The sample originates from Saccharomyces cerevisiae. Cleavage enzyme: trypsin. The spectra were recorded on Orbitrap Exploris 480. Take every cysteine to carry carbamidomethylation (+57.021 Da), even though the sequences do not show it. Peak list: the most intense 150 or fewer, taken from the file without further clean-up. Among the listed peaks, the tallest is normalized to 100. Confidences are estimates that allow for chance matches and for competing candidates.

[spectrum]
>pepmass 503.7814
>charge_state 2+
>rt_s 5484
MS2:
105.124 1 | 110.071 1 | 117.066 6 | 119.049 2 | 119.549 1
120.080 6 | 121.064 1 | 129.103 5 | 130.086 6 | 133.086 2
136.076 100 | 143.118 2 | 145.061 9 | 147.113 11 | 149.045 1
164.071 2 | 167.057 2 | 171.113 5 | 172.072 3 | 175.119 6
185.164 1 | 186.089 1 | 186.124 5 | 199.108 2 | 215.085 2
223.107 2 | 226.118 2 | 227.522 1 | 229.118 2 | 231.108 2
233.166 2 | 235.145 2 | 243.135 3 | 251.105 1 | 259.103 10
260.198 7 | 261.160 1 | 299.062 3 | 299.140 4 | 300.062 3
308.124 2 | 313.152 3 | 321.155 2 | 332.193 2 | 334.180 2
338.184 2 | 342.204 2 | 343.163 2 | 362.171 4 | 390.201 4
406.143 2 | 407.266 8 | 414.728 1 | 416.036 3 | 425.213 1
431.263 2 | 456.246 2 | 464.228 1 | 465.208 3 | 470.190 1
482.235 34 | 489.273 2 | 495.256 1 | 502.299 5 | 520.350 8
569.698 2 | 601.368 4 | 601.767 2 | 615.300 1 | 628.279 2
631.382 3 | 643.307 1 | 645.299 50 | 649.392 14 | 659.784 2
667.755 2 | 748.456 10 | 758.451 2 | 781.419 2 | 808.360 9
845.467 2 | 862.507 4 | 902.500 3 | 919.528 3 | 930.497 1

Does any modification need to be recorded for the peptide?
None.

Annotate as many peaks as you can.
117.066 a2, 120.080 Imm-F, 129.103 y1-H2O, 130.086 y1-NH3, 145.061 b2, 147.113 y1, 231.108 a3, 259.103 b3, 260.198 y2, 342.204 VEL internal, 343.163 NVE internal, 390.201 ELF internal, 407.266 y3, 456.246 NVEL internal, 470.190 b5-NH3, 489.273 VELF internal, 520.350 y4, 631.382 y5-H2O, 649.392 y5, 748.456 y6, 845.467 y7-NH3, 862.507 y7, 902.500 y8-NH3, 919.528 y8

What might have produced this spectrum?
  SGNVELFIK - firm, 99%